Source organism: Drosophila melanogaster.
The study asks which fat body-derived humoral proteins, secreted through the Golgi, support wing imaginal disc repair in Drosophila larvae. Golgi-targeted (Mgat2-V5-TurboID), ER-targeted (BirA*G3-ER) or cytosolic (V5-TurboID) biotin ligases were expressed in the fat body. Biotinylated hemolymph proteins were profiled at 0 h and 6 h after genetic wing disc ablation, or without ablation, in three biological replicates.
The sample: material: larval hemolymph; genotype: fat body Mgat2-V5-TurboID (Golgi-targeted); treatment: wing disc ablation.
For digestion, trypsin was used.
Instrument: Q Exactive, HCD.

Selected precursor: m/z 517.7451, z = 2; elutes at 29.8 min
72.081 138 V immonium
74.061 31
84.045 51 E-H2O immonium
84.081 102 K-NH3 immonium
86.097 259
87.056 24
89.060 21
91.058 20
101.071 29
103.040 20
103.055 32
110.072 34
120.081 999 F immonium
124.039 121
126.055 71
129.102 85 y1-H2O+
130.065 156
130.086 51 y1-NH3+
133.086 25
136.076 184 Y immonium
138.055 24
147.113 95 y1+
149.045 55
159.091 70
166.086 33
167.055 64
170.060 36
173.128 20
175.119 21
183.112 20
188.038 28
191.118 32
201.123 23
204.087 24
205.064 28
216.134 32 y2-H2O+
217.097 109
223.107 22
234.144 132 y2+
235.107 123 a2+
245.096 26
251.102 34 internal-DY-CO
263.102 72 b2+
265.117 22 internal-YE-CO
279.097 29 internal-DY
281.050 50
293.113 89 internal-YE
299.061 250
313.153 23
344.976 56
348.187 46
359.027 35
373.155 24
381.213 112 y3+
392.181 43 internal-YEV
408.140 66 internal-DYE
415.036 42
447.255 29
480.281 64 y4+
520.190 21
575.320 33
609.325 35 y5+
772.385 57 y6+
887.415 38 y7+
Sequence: FDYEVFSK (confidence 0.99)
Modifications: none; Molecular formula: C50H67N9O15; Precursor mass error: -0.0 ppm; Bond coverage: 7 of 7; Protein: Larval serum protein 1 gamma chain (Lsp1gamma, P11997); Protein positions: 179-186; Taxon: Drosophila melanogaster; Order not fixed by the main ion series: none